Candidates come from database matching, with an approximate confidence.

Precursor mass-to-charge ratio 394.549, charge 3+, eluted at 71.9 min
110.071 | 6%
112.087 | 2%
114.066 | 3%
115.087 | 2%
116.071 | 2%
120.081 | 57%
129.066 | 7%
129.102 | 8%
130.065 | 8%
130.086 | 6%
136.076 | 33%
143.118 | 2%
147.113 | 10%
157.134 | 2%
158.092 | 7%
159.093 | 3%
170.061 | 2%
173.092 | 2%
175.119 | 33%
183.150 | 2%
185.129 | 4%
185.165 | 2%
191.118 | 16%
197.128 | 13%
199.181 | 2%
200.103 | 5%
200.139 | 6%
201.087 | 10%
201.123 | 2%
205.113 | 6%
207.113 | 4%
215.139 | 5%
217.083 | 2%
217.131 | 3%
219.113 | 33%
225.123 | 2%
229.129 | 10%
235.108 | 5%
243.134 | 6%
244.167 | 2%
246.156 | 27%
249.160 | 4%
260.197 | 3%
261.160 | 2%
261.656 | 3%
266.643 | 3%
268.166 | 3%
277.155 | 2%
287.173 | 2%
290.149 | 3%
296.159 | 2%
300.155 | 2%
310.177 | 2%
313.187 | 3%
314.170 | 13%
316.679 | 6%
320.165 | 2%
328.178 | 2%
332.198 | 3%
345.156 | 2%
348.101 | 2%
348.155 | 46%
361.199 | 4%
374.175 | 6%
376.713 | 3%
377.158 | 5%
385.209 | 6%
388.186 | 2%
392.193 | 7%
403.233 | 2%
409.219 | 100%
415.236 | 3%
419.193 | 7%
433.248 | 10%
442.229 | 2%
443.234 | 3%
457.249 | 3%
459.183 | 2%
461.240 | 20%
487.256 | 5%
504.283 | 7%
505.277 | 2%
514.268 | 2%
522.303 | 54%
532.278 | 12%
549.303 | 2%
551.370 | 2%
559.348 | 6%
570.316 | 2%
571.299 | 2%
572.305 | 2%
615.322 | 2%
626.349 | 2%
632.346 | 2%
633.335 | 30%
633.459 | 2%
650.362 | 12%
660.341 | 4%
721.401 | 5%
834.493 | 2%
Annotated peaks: 175.119 y1+; 246.156 y2+; 409.219 y3+; 205.113 y3++; 522.303 y4+; 261.656 y4++; 650.362 y5+; 721.401 y6+; 219.113 b2+; 348.155 b3+; 461.240 b4+; 532.278 b5+; 660.341 b6+; 158.092 y1-NH3+; 229.129 y2-NH3+; 392.193 y3-NH3+; 505.277 y4-NH3+; 633.335 y5-NH3+; 514.268 b5-H2O+; 191.118 a2+; 504.283 a5+; 157.134 internal LA-CO; 173.092 internal AE-CO; 185.129 internal LA; 200.103 internal AQ; 201.087 internal AE; 207.113 internal YA-CO; 215.139 internal EL-CO; 225.123 internal EL-H2O; 235.108 internal YA; 243.134 internal EL; 249.160 internal IY-CO; 277.155 internal IY; 296.159 internal AEL-H2O; 313.187 internal LAQ; 314.170 internal AEL; 385.209 internal AELA; 442.229 internal ELAQ; 112.087 Imm-R-NH3; 120.081 Imm-F; 136.076 Imm-Y
Best hit: FAELAQIYAR - confident
Intensity explained: 74%
Cleavages seen: 8 of 9
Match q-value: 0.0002
Taxon: Rattus norvegicus
Observed mass: 1180.625 Da
Order taken from the database: F1-A2

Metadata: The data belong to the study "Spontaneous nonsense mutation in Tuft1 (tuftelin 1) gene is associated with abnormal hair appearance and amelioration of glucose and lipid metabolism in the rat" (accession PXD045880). Organism: Rattus norvegicus. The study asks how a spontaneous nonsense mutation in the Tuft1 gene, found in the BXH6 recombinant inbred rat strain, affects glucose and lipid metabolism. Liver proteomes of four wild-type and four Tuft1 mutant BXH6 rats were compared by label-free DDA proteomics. The proteins underwent trypsin digestion. These are HCD spectra acquired on Orbitrap Exploris 480.